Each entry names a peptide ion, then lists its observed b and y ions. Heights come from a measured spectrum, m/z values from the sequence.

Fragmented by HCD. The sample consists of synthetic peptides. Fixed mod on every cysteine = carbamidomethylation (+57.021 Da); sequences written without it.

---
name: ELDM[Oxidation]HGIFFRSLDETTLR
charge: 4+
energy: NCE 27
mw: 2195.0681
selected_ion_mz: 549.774
mass: [175.119, 245.653, 288.203, 389.251, 462.245, 490.298, 545.796, 564.634, 613.645, 619.330, 619.341, 651.988, 689.682, 692.865, 734.368, 777.917, 846.447]
h: [11, 5, 14, 28, 4, 48, 4, 14, 18, 46, 46, 100, 3, 84, 4, 14, 8]
ion: ["y1", "y4^2", "y2", "y3", "y11^3", "y4", "y9^2", "y14^3", "y15^3", "y10^2", "y5", "y16^3", "y17^3", "y11^2", "y6", "y13^2", "y14^2"]

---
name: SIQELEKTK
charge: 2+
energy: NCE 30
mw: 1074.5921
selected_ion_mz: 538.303
mass: [147.113, 201.123, 248.160, 309.695, 329.182, 376.255, 438.245, 458.225, 494.787, 505.298, 571.309, 618.382, 700.351, 747.425, 875.483, 929.494]
h: [9, 42, 16, 1, 16, 18, 40, 12, 14, 17, 3, 33, 3, 60, 100, 6]
ion: ["y1", "b2", "y2", "y5^2", "b3", "y3", "y7^2", "b4", "y8^2", "y4", "b5", "y5", "b6", "y6", "y7", "b8"]

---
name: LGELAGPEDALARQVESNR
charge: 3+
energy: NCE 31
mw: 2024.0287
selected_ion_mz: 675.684
mass: [171.113, 175.119, 300.155, 376.194, 413.239, 444.736, 480.254, 484.277, 505.237, 536.797, 541.298, 572.315, 604.305, 629.829, 694.350, 732.363, 742.876, 771.387, 806.906, 863.448, 927.969, 956.480]
h: [11, 2, 35, 4, 5, 1, 1, 3, 1, 1, 1, 13, 1, 4, 2, 1, 30, 100, 77, 24, 4, 14]
ion: ["b2", "y1", "b3", "y3", "b4", "y7^2", "y8^2", "b5", "y4", "y9^2", "b6", "y10^2", "y5", "y11^2", "y12^2", "y6", "y13^2", "y14^2", "y15^2", "y16^2", "y17^2", "y18^2"]

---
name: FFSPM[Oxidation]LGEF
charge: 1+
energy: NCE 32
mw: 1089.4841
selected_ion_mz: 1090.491
mass: [166.086, 295.144, 352.150, 382.176, 465.234, 612.270, 626.264, 709.323, 739.348, 796.355]
h: [5, 18, 4, 19, 16, 11, 10, 100, 4, 15]
ion: ["y1", "b2", "y3", "b3", "y4", "y5", "b5", "y6", "b6", "y7"]

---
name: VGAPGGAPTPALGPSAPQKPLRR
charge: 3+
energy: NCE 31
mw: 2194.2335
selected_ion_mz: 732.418
mass: [157.097, 175.119, 228.134, 325.187, 382.208, 439.230, 447.785, 510.267, 575.346, 603.857, 660.399, 695.917, 744.444, 794.968, 843.494, 879.013, 907.523, 936.034, 984.560, 1020.079, 1048.590]
h: [13, 5, 5, 2, 2, 1, 1, 5, 2, 5, 2, 1, 27, 5, 100, 7, 16, 30, 26, 1, 4]
ion: ["b2", "y1", "b3", "b4", "b5", "b6", "y7^2", "b7", "y10^2", "y11^2", "y12^2", "y13^2", "y14^2", "y15^2", "y16^2", "y17^2", "y18^2", "y19^2", "y20^2", "y21^2", "y22^2"]

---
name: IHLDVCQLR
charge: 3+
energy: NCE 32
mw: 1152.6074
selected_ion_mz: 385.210
mass: [175.119, 240.134, 251.150, 288.203, 288.650, 364.234, 416.262, 479.261, 576.292, 578.330, 675.361, 738.360, 790.388]
h: [66, 5, 100, 54, 4, 32, 92, 93, 44, 26, 2, 1, 1]
ion: ["y1", "b4^2", "b2", "y2", "y4^2", "b3", "y3", "b4", "y4", "b5", "y5", "b6", "y6"]

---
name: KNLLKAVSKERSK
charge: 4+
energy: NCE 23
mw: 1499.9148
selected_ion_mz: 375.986
mass: [147.113, 243.145, 260.148, 278.500, 302.179, 324.195, 334.726, 344.877, 356.229, 371.233, 382.572, 384.261, 390.246, 417.246, 420.266, 452.764, 458.281, 469.313, 516.812, 519.289, 573.354, 597.408, 647.383, 734.416]
h: [3, 2, 2, 4, 29, 3, 5, 8, 12, 5, 4, 3, 3, 37, 11, 94, 100, 15, 30, 12, 16, 7, 3, 9]
ion: ["y1", "b2", "y4^2", "y7^3", "y8^3", "y5^2", "b6^2", "y9^3", "b3", "b10^3", "y10^3", "b7^2", "y3", "y7^2", "y11^3", "y8^2", "y12^3", "b4", "y9^2", "y4", "y10^2", "b5", "y5", "y6"]

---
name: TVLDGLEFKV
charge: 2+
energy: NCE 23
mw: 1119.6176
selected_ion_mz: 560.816
mass: [118.086, 201.123, 246.181, 314.207, 393.250, 429.234, 460.758, 486.256, 502.277, 510.292, 522.292, 599.340, 635.376, 692.398, 728.383, 807.425, 875.451, 920.509, 1003.546, 1019.577]
h: [1, 56, 5, 6, 4, 3, 8, 1, 3, 1, 4, 2, 1, 11, 3, 24, 3, 100, 1, 2]
ion: ["y1", "b2", "y2", "b3", "y3", "b4", "y8^2", "b5", "b9^2", "y9^2", "y4", "b6", "y5", "y6", "b7", "y7", "b8", "y8", "b9", "y9"]

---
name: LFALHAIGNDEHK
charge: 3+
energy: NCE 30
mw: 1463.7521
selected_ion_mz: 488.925
mass: [147.113, 207.111, 261.160, 284.172, 291.674, 332.197, 413.214, 510.746, 567.289, 602.807, 653.377, 676.341, 699.306, 812.390, 883.427, 1020.486]
h: [29, 69, 23, 18, 4, 6, 15, 68, 25, 100, 10, 94, 31, 31, 35, 8]
ion: ["y1", "y3^2", "b2", "y2", "b5^2", "b3", "y3", "y9^2", "y10^2", "y11^2", "b6", "y12^2", "y6", "y7", "y8", "y9"]

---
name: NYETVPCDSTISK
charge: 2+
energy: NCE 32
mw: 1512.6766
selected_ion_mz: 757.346
mass: [147.113, 234.145, 278.114, 347.229, 407.156, 448.277, 454.213, 508.204, 535.309, 650.336, 810.366, 907.419, 1006.487, 1107.535, 1236.578]
h: [4, 7, 25, 3, 22, 3, 6, 8, 9, 4, 4, 100, 10, 10, 6]
ion: ["y1", "y2", "b2", "y3", "b3", "y4", "y8^2", "b4", "y5", "y6", "y7", "y8", "y9", "y10", "y11"]

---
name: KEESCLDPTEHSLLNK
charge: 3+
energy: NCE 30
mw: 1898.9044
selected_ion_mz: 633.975
mass: [147.113, 244.166, 258.145, 261.156, 356.211, 374.240, 387.187, 471.256, 474.219, 487.324, 519.783, 574.356, 577.296, 663.785, 707.301, 711.415, 747.334, 757.369, 763.843, 820.385, 821.891, 840.457, 862.361, 877.407, 886.412, 941.505, 1038.558, 1153.585, 1189.504]
h: [27, 3, 5, 18, 13, 6, 6, 4, 4, 4, 100, 14, 8, 8, 11, 13, 10, 13, 7, 18, 7, 14, 67, 11, 10, 8, 22, 6, 11]
ion: ["y1", "y4^2", "b2", "y2", "y6^2", "y3", "b3", "y8^2", "b4", "y4", "y9^2", "y5", "y10^2", "b11^2", "b12^2", "y6", "b6", "y13^2", "b13^2", "b14^2", "y14^2", "y7", "b7", "b15^2", "y15^2", "y8", "y9", "y10", "b10"]

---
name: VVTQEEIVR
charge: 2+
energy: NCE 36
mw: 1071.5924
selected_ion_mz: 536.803
mass: [175.119, 199.144, 274.187, 300.192, 387.211, 387.271, 437.735, 516.314, 557.293, 645.357, 773.415, 874.463, 973.531]
h: [17, 25, 8, 2, 1, 10, 1, 19, 1, 43, 22, 100, 9]
ion: ["y1", "b2", "y2", "b3", "y6^2", "y3", "y7^2", "y4", "b5", "y5", "y6", "y7", "y8"]

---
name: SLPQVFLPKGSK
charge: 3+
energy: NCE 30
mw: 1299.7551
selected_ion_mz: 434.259
mass: [147.113, 201.123, 234.145, 258.661, 291.166, 315.203, 388.737, 419.261, 438.271, 502.300, 516.314, 550.827, 629.398, 776.466, 875.535, 1003.594]
h: [14, 38, 3, 14, 23, 2, 2, 8, 9, 6, 100, 55, 17, 51, 55, 12]
ion: ["y1", "b2", "y2", "y5^2", "y3", "y6^2", "y7^2", "y4", "y8^2", "y9^2", "y5", "y10^2", "y6", "y7", "y8", "y9"]

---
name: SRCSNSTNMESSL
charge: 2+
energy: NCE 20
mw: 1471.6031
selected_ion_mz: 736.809
mass: [132.102, 219.134, 244.140, 306.166, 435.209, 454.188, 491.203, 519.708, 566.249, 584.229, 605.246, 627.746, 671.262, 680.292, 692.278, 781.340, 793.326, 868.372, 907.369, 1038.409, 1167.452, 1254.484, 1341.516]
h: [8, 56, 6, 53, 25, 10, 7, 23, 19, 66, 34, 55, 39, 13, 18, 5, 31, 6, 42, 52, 100, 38, 4]
ion: ["y1", "y2", "b2", "y3", "y4", "b8^2", "b4", "b9^2", "y5", "b10^2", "b5", "b11^2", "b12^2", "y6", "b6", "y7", "b7", "y8", "b8", "b9", "b10", "b11", "b12"]